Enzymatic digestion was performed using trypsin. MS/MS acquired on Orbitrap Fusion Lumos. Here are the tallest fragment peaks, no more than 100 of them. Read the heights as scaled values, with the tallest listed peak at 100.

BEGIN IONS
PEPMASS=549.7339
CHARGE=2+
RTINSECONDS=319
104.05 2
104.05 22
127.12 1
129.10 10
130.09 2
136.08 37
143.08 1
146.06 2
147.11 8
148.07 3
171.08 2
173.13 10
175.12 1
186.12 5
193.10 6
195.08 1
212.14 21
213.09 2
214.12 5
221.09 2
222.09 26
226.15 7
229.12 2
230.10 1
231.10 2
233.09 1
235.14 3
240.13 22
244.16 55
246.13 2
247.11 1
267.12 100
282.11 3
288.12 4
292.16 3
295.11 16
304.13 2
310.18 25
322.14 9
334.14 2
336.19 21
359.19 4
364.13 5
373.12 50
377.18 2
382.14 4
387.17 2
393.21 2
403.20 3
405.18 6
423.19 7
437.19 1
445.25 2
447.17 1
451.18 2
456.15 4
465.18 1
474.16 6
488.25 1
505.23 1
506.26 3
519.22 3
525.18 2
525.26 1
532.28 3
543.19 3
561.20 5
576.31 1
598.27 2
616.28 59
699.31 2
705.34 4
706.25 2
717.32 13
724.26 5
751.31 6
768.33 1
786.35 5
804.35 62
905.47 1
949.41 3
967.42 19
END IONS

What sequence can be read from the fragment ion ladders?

Precursor m/z 549.7339 at 2+ works out to 1097.453 Da neutral mass.

y fragments, read from the C-terminus, starting with one water and one proton (19.018):
y1 147.11: +128.09 = K
y2 244.16: +97.05 = P
y3 359.19: +115.03 = D
y4 519.22: +160.03 = C(+57.02)
y5 616.28: +97.06 = P
y6 717.32: +101.04 = T
y7 804.35: +87.03 = S
y8 967.42: +163.07 = Y
From the final y ion to the whole peptide (MH+): 131.04 = M

Here is the b series, read from the N-terminus and starting from a proton (1.007):
b2 295.11: +294.10 = tentatively F + M(+15.99), or M + Y, order unknown
b3 382.14: +87.03 = S

Spectrum assigned to MYSTPC(+57.02)DPK (calc. 1097.452 Da).

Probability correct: 99%
Assigned peaks: 147.11 y1 | 244.16 y2 | 359.19 y3 | 519.22 y4 | 616.28 y5 | 717.32 y6 | 804.35 y7 | 967.42 y8 | 295.11 b2 | 382.14 b3 | 129.10 y1-H2O | 130.09 y1-NH3 | 226.15 y2-H2O | 598.27 y5-H2O | 699.31 y6-H2O | 786.35 y7-H2O | 949.41 y8-H2O | 364.13 b3-H2O | 465.18 b4-H2O | 267.12 a2 | 213.09 internal DP | 373.12 internal PC(+57.02)D | 474.16 internal TPC(+57.02)D | 104.05 Imm-M | 136.08 Imm-Y